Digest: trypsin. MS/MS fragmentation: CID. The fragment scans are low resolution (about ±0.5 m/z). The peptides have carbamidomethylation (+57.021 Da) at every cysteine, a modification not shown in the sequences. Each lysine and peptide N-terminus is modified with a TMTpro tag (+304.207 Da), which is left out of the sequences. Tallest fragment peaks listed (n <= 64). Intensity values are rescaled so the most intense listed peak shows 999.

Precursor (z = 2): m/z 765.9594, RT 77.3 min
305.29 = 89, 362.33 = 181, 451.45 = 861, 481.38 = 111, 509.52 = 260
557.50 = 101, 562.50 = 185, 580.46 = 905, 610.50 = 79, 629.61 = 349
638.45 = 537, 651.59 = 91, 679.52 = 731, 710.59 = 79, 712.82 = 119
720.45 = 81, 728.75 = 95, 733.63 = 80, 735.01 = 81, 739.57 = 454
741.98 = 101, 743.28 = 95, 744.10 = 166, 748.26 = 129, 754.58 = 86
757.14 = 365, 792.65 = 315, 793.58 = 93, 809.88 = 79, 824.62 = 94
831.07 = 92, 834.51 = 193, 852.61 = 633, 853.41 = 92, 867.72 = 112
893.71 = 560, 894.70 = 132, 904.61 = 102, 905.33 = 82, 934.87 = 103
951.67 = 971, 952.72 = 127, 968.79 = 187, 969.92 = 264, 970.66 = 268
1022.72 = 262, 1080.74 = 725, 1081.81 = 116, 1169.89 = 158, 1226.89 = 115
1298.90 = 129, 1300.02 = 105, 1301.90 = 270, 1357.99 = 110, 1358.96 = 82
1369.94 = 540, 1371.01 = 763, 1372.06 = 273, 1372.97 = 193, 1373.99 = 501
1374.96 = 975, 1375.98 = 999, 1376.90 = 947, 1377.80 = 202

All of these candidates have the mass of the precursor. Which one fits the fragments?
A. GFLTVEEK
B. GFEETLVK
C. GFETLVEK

GFETLVEK, option C. The matched b and y ions number 8 for A, 8 for B and 14 for C.

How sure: near certain
Assigned peaks:
362.33 b1
451.45 y1
481.38 a2
509.52 b2
562.50 y2-H2O
580.46 y2
610.50 a3
638.45 b3
679.52 y3
739.57 b4
757.14 parent-H2O^2
792.65 y4
793.58 y4 M+1
824.62 a5
834.51 b5-H2O
852.61 b5
853.41 b5 M+1
893.71 y5
894.70 y5 M+1
951.67 b6
952.72 b6 M+1
1022.72 y6
1080.74 b7
1081.81 b7 M+1
1169.89 y7